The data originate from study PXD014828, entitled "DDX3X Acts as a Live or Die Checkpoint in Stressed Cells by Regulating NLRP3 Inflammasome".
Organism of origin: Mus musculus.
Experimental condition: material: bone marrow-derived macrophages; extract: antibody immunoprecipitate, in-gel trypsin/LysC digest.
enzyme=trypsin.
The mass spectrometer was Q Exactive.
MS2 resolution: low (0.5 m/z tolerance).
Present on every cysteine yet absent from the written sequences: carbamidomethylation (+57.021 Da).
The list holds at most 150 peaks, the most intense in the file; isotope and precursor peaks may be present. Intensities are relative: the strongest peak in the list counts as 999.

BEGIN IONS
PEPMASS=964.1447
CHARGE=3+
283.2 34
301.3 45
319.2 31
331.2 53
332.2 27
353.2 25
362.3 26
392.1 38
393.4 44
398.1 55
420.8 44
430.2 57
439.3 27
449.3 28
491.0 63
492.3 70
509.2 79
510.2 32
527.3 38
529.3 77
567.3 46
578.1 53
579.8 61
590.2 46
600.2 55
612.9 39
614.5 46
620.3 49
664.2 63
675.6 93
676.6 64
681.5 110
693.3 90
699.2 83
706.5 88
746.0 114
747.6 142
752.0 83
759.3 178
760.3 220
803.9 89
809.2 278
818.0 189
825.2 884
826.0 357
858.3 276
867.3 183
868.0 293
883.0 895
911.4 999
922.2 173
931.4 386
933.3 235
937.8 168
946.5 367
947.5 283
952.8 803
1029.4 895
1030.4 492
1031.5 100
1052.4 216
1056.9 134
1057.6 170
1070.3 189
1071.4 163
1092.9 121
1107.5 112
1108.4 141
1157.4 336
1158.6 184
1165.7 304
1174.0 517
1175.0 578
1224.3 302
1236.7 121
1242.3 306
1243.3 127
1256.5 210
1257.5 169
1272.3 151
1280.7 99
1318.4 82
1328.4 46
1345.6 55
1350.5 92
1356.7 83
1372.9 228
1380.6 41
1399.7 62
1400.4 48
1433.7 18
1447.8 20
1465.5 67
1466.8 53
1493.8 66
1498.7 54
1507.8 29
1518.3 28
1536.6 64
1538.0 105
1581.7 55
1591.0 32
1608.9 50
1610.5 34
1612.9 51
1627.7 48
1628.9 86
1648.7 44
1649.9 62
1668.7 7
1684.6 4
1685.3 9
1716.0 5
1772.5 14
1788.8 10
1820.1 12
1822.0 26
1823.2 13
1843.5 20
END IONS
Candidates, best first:
1) EDGNKPGKEDGNGVHVVKPGDTVN[Deamidated]DIAK (confidence 0.35)
2) EDGNKPGKEDGN[Deamidated]GVHVVKPGDTVNDIAK (confidence 0.30)
3) none of these (confidence 0.35)
The doubt is over which residue is modified.
Precursor neutral mass: 2889.412 Da
Annotated peaks, taking the likeliest candidate:
- y(3), 331.2
- b(4)-H2O, 398.1
- y(11)++, 579.8
- b(14)++, 699.2
- y(14)++, 747.6
- y(16)++, 825.2
- b(17)++, 867.3
- y(18)++, 911.4
- b(18)-H2O++, 922.2
- b(18)++, 931.4
- y(9), 933.3
- b(10)-H2O, 1052.4
- b(21)-NH3++ or b(21)-H2O++, 1056.9
- b(10), 1070.3
- b(10) isotope, 1071.4
- b(23)++, 1165.7
- y(23)++, 1174.0
- b(12)-NH3, 1224.3
- b(25)++, 1280.7
- y(13), 1356.7
- b(27)++, 1372.9
- y(14), 1493.8
- y(16), 1649.9